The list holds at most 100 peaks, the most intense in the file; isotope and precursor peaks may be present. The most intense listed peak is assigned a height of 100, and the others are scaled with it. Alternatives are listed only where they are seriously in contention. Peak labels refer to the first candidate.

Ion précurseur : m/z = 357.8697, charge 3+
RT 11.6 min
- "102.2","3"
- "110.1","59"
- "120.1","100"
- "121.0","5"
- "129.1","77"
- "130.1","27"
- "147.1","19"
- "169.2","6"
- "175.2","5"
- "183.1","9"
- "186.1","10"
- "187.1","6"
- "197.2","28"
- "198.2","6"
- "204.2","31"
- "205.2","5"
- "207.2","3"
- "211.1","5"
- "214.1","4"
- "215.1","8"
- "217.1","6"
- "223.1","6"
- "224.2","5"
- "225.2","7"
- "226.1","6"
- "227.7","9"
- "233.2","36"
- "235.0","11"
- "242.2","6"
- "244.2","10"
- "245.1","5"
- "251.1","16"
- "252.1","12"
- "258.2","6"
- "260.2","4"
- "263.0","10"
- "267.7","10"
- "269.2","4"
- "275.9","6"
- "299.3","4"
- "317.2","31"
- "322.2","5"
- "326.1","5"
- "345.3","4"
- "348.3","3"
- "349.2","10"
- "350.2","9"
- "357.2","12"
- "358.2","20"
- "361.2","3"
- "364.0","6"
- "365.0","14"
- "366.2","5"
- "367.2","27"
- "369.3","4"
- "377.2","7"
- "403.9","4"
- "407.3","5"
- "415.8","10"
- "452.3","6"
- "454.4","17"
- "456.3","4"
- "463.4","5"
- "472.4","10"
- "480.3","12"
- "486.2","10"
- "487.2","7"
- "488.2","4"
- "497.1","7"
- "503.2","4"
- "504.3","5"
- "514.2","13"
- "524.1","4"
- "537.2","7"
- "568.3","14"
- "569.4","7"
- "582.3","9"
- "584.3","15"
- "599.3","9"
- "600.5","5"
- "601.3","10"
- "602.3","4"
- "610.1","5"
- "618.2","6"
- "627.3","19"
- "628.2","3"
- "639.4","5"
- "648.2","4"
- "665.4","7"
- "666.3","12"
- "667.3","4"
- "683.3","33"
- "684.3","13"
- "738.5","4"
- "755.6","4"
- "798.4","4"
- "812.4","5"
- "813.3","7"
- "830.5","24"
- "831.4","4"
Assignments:
110.1: H immonium
120.1: F immonium
129.1: y1-H2O
147.1: y1
186.1: y2-H2O
204.2: y2
227.7: y4²⁺
242.2: b2
317.2: y3
361.2: a3
415.8: y7²⁺
454.4: b8-H2O²⁺ or y4
472.4: y8²⁺
486.2: b4-H2O
504.3: b4
568.3: y5
569.4: y5+i
601.3: b5-NH3
602.3: b5-NH3+i
618.2: b5
666.3: y6-NH3
667.3: y6-NH3+i
683.3: y6
684.3: y6+i
830.5: y7
831.4: y7+i
Candidate peptides:
  KLFDNHLGK 0.99
Formula: C49H78N14O13
Matched intensity: 47%
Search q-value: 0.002
Protein: Myosin-7 (MYH7, P12883)
Protein positions: 551-559
Species: Homo sapiens
Precursor neutral mass: 1070.587 Da
Cleavage: one end was not made by the enzyme
Residues the ladder does not order: none

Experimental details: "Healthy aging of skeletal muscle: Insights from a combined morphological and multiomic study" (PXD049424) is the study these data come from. This sample is of Homo sapiens origin. Conditions of this sample: material: skeletal muscle biopsy; clinical group: healthy (no neuromuscular disorder); extract: whole tissue protein lysate, tryptic digest. The digesting enzyme was trypsin. Tandem mass spectra were obtained on Orbitrap Fusion Lumos by means of HCD fragmentation. MS2 resolution: low (0.5 m/z tolerance).